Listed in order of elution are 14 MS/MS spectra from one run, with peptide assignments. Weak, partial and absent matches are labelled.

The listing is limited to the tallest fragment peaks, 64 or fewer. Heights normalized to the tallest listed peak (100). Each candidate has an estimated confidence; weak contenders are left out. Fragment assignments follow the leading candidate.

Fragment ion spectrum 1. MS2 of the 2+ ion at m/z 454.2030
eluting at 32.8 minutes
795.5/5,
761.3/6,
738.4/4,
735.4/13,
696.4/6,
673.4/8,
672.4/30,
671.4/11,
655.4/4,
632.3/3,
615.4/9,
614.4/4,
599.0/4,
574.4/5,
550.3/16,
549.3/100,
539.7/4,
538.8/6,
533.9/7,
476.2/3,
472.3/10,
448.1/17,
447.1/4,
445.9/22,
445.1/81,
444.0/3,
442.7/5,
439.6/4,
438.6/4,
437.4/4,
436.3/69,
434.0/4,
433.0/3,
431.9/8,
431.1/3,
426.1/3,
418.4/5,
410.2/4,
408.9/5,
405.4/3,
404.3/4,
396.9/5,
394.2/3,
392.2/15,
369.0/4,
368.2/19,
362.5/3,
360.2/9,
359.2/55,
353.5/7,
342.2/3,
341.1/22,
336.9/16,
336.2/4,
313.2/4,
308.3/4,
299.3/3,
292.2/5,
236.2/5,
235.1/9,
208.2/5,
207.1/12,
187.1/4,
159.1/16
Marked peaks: 436.3 [y3]; 549.3 [y4]; 735.4 [y5]; 368.2 [y5++]; 359.2 [b3]; 472.3 [b4]; 632.3 [b5]; 761.3 [b6]; 341.1 [b3-H2O]; 614.4 [b5-H2O]; 445.1 [parent-H2O++]; 159.1 [imm. W]; 360.2 [b3 13C]; 437.4 [y3 13C]; 550.3 [y4 13C]
Best candidate: DGWIC(+57.02)EK, probability 99%
Mass error: +1.0 ppm
Matched intensity: 57%
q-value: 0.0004
Precursor neutral mass: 906.391 Da
Order not shown by the fragments: D1-G2

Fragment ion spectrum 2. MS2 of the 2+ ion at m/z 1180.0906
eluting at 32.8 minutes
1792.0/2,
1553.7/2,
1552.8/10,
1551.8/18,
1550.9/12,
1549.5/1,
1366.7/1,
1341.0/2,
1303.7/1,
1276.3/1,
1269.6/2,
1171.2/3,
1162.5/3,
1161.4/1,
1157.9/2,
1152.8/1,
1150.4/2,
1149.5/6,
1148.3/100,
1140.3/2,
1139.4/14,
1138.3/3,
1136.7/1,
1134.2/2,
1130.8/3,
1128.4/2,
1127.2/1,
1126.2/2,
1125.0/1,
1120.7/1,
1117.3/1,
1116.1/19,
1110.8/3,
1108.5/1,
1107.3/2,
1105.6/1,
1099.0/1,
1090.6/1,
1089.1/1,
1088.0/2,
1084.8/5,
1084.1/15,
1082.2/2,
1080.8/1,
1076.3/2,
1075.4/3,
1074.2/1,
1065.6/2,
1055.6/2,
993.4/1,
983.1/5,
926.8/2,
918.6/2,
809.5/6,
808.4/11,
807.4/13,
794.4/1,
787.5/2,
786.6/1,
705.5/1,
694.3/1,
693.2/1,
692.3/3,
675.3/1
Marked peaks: 1055.6 [b9]; 1550.9 [b14]; 983.1 [b17++]; 1107.3 [b19++]; 1139.4 [b10-NH3]; 1171.2 [parent-H2O++]; 1140.3 [b10-NH3 13C]
Best candidate: GQPREPQVYTLPPSREEM(+15.99)TK, probability 90%
Mass error: +1.2 ppm
Matched intensity: 13%
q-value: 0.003
Precursor neutral mass: 2358.167 Da
Order not shown by the fragments: G1-Y9, T10-S14, R15-E17, M18-T19

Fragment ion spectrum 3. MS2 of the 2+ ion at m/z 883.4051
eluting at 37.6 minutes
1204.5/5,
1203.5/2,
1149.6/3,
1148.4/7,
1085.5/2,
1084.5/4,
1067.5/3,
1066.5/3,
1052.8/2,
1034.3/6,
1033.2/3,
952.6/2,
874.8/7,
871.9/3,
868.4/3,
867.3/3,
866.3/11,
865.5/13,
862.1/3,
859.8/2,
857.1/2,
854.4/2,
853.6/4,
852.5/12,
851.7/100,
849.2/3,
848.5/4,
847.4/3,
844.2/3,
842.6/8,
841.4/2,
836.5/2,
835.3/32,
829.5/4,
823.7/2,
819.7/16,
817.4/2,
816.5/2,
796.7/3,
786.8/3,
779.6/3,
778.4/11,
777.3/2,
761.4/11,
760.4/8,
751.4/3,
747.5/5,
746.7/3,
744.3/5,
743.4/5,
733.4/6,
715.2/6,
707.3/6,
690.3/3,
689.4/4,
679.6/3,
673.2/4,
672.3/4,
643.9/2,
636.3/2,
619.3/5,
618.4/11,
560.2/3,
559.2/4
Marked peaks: 618.4 [y6]; 733.4 [y7]; 1066.5 [y9]; 1203.5 [y10]; 1148.4 [b10]; 868.4 [b8-H2O]; 672.3 [a7]; 619.3 [y6 13C]; 1067.5 [y9 13C]; 1149.6 [b10 13C]
Best candidate: SSVAAM(+15.99)HWM(+15.99)DGSVVTR, probability 90%
Mass error: +1.9 ppm
Matched intensity: 11%
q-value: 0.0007
Precursor neutral mass: 1764.796 Da
Order not shown by the fragments: S1-M6, W8-M9, G11-R16

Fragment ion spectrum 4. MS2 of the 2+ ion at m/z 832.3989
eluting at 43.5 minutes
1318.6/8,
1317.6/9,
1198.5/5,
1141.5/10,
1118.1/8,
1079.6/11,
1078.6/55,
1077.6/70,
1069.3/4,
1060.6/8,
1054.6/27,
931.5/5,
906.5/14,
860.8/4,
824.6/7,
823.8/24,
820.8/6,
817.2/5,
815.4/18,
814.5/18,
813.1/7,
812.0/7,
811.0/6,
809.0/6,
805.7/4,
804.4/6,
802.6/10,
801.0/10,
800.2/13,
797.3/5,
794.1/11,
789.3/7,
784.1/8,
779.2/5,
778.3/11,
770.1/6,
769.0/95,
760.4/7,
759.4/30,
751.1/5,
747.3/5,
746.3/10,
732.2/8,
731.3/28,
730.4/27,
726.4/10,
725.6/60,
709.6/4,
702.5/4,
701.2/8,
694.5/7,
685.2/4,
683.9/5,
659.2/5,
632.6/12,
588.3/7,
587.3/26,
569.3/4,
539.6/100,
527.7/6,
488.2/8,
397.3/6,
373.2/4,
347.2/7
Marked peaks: 347.2 [y3]; 1077.6 [y9]; 539.6 [y9++]; 632.6 [y11++]; 725.6 [y13++]; 587.3 [b6]; 1317.6 [b12]; 759.4 [b14++]; 1060.6 [y9-NH3]; 569.3 [b6-H2O]; 373.2 [a4]; 588.3 [b6 13C]; 1078.6 [y9 13C]; 1318.6 [b12 13C]
Best candidate: VDADADPRQYADTVK, probability 99%
Mass error: -1.0 ppm
Matched intensity: 43%
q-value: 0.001
Precursor neutral mass: 1662.783 Da
Order not shown by the fragments: V1-D2, A3-D4, A5-D6, P7-D12, T13-V14

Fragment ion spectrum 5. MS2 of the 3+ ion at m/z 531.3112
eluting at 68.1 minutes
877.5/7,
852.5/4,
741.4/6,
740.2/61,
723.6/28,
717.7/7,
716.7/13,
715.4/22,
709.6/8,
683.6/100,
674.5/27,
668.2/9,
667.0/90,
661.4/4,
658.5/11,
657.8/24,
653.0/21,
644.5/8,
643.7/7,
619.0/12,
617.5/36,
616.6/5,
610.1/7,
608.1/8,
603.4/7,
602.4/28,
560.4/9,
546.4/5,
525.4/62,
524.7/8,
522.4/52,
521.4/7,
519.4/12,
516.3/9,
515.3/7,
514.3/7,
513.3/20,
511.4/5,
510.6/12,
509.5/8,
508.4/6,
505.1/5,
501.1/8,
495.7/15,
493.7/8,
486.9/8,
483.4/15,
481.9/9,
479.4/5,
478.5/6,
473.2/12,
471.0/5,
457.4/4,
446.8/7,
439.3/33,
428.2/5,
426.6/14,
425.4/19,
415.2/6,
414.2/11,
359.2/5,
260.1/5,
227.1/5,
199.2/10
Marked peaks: 260.1 [y2]; 359.2 [y3]; 473.2 [y4]; 602.4 [y5]; 715.4 [y6]; 852.5 [y7]; 619.0 [y10++]; 683.6 [y11++]; 227.1 [b2]; 877.5 [b7]; 439.3 [b7++]; 495.7 [b8++]; 560.4 [b9++]; 617.5 [b10++]; 667.0 [b11++]; 723.6 [b12++]; 674.5 [y11-H2O++]; 486.9 [b8-H2O++]; 657.8 [b11-H2O++]; 199.2 [a2]; 740.2 [y12++ or b6]; 525.4 [parent-H2O+++]; 603.4 [y5 13C]
Best candidate: IIERLDHLENVIK, probability 99%
Mass error: +1.5 ppm
Matched intensity: 61%
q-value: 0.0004
Precursor neutral mass: 1590.912 Da
Order not shown by the fragments: R4-D6

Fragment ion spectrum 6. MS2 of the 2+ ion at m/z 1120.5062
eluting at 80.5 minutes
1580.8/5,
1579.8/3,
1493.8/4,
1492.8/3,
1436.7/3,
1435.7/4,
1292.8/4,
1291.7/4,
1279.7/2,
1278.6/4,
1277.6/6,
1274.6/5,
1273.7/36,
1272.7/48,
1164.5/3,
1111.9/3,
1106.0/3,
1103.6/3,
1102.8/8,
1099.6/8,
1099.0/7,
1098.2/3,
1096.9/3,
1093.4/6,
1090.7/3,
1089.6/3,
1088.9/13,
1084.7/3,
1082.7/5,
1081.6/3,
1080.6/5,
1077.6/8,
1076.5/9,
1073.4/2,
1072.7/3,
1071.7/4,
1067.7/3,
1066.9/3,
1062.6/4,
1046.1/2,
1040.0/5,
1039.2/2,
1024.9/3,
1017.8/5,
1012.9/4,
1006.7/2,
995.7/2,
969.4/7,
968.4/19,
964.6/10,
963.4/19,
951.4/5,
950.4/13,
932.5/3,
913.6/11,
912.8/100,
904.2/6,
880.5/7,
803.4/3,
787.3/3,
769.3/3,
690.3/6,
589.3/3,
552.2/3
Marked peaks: 589.3 [y5]; 690.3 [y6]; 803.4 [y7]; 963.4 [y8]; 1076.5 [y9]; 1272.7 [y11]; 1435.7 [y12]; 1492.8 [y13]; 1579.8 [y14]; 912.8 [y16++]; 968.4 [b9]; 1164.5 [b11]; 1277.6 [b12]; 787.3 [b8-H2O]; 950.4 [b9-H2O]; 951.4 [b9-H2O 13C]; 964.6 [y8 13C]; 969.4 [b9 13C]; 1273.7 [y11 13C]; 1278.6 [b12 13C]; 1436.7 [y12 13C]
Best candidate: ESAEPM(+15.99)SGYPVIC(+57.02)ITAC(+57.02)NPK, probability 99%
Mass error: +0.9 ppm
Matched intensity: 62%
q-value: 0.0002
Precursor neutral mass: 2238.998 Da
Order not shown by the fragments: E1-E4, P5-M6, P10-V11, A16-K20

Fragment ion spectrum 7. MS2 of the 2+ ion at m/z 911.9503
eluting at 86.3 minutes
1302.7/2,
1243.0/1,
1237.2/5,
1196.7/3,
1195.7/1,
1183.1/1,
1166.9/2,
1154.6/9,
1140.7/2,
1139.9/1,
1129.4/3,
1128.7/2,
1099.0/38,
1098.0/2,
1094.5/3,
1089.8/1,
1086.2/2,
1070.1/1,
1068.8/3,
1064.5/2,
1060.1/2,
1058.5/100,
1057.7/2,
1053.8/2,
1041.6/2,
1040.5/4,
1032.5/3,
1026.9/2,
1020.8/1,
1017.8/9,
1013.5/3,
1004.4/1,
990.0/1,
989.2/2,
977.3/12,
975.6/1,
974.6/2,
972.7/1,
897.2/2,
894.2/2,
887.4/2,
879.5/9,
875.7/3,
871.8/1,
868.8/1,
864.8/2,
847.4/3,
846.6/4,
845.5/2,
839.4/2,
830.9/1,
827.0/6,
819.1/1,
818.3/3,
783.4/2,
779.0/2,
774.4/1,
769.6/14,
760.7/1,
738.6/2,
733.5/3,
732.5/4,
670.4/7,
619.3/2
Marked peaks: 1040.5 [y9]; 1196.7 [y11]; 769.6 [y14++]; 827.0 [y15++]; 897.2 [b9]; 879.5 [b9-H2O]; 1041.6 [y9 13C]
Best candidate: AVDPDEGVNGM(+15.99)VLYSLK, probability 90%
Mass error: +2.3 ppm
Matched intensity: 12%
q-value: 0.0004
Precursor neutral mass: 1821.886 Da
Order not shown by the fragments: A1-V2, P4-E6, G7-V8, G10-K17

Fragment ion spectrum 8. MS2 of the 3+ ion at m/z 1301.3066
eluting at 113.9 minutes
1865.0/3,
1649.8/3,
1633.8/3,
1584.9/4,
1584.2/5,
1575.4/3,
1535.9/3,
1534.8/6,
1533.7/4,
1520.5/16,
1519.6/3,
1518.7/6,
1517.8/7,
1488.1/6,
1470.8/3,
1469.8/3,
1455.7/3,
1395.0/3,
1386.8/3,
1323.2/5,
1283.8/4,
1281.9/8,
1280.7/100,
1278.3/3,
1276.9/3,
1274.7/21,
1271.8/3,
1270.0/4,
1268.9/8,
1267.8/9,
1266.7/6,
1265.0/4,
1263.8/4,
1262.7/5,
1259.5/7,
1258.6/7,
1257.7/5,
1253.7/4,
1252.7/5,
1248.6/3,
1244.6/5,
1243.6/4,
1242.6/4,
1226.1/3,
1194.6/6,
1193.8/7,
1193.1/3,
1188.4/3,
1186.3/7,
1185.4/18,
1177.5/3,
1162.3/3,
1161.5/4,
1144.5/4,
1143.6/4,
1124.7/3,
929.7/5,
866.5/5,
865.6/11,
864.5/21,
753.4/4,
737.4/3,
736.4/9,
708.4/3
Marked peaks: 753.4 [y6]; 1242.6 [y11]; 1517.8 [y13]; 736.4 [b6]; 864.5 [b7]; 1124.7 [b9]; 1252.7 [b10]; 1193.1 [b21++]; 1266.7 [b22++]; 1534.8 [b14-H2O]; 708.4 [a6]; 737.4 [b6 13C]; 865.6 [b7 13C]; 1253.7 [b10 13C]
Best candidate: REHSLIKPYQGVGSSSM(+15.99)PLWDFQGSTMLTSQYVR, probability 60%; REHSLIKPYQGVGSSSMPLWDFQGSTM(+15.99)LTSQYVR, probability 30%
The fragments leave the site open.
Precursor neutral mass: 3900.898 Da

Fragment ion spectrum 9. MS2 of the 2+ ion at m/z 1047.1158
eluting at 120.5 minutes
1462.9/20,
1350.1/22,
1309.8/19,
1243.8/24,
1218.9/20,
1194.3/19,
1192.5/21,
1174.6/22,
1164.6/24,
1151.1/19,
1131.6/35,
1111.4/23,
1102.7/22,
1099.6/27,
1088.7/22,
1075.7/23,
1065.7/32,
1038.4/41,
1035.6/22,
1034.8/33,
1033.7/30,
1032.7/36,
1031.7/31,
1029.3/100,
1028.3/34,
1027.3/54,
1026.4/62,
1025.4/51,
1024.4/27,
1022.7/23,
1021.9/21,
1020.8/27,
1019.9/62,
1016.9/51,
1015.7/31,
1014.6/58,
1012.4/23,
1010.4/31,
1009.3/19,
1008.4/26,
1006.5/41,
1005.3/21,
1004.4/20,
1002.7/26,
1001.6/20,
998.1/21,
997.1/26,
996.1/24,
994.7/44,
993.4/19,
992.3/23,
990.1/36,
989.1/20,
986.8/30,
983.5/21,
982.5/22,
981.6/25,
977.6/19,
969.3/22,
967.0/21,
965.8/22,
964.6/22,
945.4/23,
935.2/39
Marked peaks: 994.7 [y10]; 1065.7 [y11]; 1164.6 [y12]; 1462.9 [y15]; 1099.6 [b10]; 1309.8 [b12]; 1038.4 [parent-H2O++]
Best candidate: VREFVGQLVAPLPLGTGALR, probability 90%
Mass error: +0.6 ppm
Matched intensity: 11%
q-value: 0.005
Precursor neutral mass: 2092.217 Da
Order not shown by the fragments: V1-V5, G6-L8, P11-L12, P13-R20

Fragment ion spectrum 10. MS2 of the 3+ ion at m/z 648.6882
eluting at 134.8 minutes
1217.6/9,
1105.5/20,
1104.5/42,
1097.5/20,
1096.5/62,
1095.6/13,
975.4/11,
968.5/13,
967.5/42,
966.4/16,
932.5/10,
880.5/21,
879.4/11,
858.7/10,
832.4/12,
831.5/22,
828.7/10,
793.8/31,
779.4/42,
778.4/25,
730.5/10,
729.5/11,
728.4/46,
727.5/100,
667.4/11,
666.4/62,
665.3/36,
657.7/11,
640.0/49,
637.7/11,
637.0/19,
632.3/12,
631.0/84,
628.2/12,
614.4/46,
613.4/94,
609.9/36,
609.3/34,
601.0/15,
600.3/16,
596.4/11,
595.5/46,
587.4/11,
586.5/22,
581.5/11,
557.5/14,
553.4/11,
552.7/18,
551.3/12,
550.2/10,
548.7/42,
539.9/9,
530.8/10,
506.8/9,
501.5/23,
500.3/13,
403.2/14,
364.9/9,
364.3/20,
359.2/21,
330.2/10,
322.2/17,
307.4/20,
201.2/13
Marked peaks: 403.2 [y3]; 613.4 [y5]; 307.4 [y5++]; 727.5 [y6]; 364.3 [y6++]; 506.8 [y9++]; 557.5 [y10++]; 858.7 [y15++]; 831.5 [b7]; 932.5 [b8]; 1104.5 [b10]; 552.7 [b10++]; 1217.6 [b11]; 609.3 [b11++]; 666.4 [b12++]; 201.2 [a2]; 600.3 [b5-NH3 or b11-H2O++]; 614.4 [y5 13C]; 728.4 [y6 13C]; 832.4 [b7 13C]; 1105.5 [b10 13C]
Best candidate: DLIKFDVTDGINPLIDR, probability 90%
Mass error: +3.3 ppm
Matched intensity: 41%
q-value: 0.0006
Precursor neutral mass: 1943.043 Da
Order not shown by the fragments: D1-L2, I3-V7, D9-G10, P13-L14, I15-R17

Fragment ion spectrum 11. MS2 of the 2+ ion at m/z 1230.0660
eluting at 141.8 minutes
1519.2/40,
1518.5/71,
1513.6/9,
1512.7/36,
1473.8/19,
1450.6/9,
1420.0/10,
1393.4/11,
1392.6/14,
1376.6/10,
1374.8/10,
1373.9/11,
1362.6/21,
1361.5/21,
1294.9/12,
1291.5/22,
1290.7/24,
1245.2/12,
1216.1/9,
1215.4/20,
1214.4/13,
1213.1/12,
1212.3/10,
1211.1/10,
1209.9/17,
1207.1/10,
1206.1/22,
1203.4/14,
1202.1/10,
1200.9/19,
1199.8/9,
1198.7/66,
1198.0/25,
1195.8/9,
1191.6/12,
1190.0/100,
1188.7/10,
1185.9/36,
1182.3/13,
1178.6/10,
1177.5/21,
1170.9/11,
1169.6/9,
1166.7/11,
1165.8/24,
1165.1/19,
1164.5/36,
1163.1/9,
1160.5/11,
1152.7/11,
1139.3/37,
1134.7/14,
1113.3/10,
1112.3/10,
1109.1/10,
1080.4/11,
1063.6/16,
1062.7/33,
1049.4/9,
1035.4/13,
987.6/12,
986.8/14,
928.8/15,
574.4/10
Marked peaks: 1049.4 [y8]; 1177.5 [y9]; 1290.7 [y10]; 1361.5 [y11]; 1169.6 [b10]; 1160.5 [y9-NH3]; 1080.4 [b9-H2O]; 1178.6 [y9 13C]; 1362.6 [y11 13C]
Best candidate: NYISQYSEIAIQMM(+15.99)MHMQPK, probability 30%; NYISQYSEIAIQMMM(+15.99)HMQPK, probability 25%; NYISQYSEIAIQM(+15.99)MMHMQPK, probability 15%; NYISQYSEIAIQMMMHM(+15.99)QPK, probability 15%
The fragments leave the site open.
Precursor neutral mass: 2458.117 Da

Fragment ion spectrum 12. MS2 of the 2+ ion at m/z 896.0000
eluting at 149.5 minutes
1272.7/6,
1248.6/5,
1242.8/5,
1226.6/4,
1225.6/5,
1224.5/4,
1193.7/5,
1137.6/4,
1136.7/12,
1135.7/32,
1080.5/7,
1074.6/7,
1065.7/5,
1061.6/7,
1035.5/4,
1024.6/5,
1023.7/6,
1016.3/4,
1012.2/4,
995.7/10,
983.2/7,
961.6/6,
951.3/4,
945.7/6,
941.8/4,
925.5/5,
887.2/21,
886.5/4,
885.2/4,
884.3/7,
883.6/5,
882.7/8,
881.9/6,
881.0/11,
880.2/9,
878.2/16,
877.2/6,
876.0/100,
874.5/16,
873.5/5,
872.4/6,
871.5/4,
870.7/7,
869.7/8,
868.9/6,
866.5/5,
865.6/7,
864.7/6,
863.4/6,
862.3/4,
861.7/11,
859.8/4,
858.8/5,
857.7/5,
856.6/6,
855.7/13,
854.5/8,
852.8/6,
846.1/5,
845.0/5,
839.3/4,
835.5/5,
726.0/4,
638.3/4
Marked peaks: 638.3 [b6]; 1080.5 [b11]; 1193.7 [b12]; 887.2 [parent-H2O++]
Best candidate: QLIVPSEQGGALSRHAK, probability 65%
Precursor neutral mass: 1789.985 Da

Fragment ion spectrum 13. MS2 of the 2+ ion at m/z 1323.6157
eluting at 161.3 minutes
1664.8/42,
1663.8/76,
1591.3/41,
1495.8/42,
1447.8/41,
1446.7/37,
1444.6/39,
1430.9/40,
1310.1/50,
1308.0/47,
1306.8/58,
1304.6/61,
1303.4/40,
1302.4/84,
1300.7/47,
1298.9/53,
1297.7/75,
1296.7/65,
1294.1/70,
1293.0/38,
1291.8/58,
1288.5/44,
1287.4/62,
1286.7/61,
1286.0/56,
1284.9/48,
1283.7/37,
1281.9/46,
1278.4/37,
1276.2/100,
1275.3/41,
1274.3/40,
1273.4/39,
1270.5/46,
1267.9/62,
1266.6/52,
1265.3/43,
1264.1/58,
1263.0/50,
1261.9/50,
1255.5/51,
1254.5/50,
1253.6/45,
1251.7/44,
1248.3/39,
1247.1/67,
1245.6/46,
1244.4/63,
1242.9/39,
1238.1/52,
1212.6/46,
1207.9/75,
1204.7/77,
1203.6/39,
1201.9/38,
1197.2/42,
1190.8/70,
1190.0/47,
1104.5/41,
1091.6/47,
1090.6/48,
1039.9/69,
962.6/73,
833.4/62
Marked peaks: 833.4 [y7]; 962.6 [y8]; 1090.6 [y9]; 1203.6 [y10]; 1446.7 [y12]; 1447.8 [y12 13C]
Best candidate: (-17.03)-QQAEEASQESENELKEMIETLAR, probability 90%
Mass error: +1.6 ppm
Matched intensity: 9%
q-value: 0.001
Precursor neutral mass: 2645.217 Da
Order not shown by the fragments: Q1-E11, N12-E13, M17-R23

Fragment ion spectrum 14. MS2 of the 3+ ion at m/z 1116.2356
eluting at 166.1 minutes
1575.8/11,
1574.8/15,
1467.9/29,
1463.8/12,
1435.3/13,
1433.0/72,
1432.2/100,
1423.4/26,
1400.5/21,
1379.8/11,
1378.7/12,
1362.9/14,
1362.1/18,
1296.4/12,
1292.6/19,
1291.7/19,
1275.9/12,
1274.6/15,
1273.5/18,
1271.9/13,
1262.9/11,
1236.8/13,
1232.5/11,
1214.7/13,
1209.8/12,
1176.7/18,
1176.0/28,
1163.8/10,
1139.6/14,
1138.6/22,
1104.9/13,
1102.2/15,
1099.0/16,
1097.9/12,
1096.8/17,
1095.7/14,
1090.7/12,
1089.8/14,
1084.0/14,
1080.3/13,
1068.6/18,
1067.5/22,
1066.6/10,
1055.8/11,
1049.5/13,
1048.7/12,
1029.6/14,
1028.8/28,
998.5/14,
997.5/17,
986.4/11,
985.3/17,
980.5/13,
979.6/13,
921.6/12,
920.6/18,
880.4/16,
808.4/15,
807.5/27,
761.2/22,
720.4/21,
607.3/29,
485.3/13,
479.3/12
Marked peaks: 479.3 [y5]; 607.3 [y7]; 720.4 [y8]; 807.5 [y9]; 920.6 [y10]; 1067.5 [y11]; 1138.6 [y12]; 985.3 [y20++]; 1028.8 [y21++]; 1102.2 [y22++]; 1275.9 [y25++]; 1432.2 [y28++]; 485.3 [b6]; 997.5 [b11]; 1291.7 [b13]; 1378.7 [b14]; 1574.8 [b16]; 1048.7 [b21++]; 979.6 [b11-H2O]; 808.4 [y9 13C]; 921.6 [y10 13C]; 1068.6 [y11 13C]; 1139.6 [y12 13C]; 1292.6 [b13 13C]; 1379.8 [b14 13C]; 1575.8 [b16 13C]
Best candidate: ALASAAPSQSIFFSPVSISM(+15.99)SLAM(+15.99)LSLGAGSSTK, probability 90%
Mass error: +0.4 ppm
Matched intensity: 45%
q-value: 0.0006
Precursor neutral mass: 3345.685 Da
Order not shown by the fragments: A1-A6, P7-Q9, S10-I11, P15-V16, S17-S21, G28-A29, G30-K34

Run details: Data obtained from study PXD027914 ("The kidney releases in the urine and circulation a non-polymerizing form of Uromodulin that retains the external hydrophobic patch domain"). The material is from Homo sapiens. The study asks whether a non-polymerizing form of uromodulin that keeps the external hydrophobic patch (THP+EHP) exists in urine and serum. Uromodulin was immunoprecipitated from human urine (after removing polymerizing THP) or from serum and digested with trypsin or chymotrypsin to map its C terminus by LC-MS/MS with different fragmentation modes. Conditions of this sample: method: Orbitrap Fusion Lumos, trypsin digest, CID. The protease here was trypsin. Fragmentation type: CID. Fragment m/z values are accurate only to about 0.5.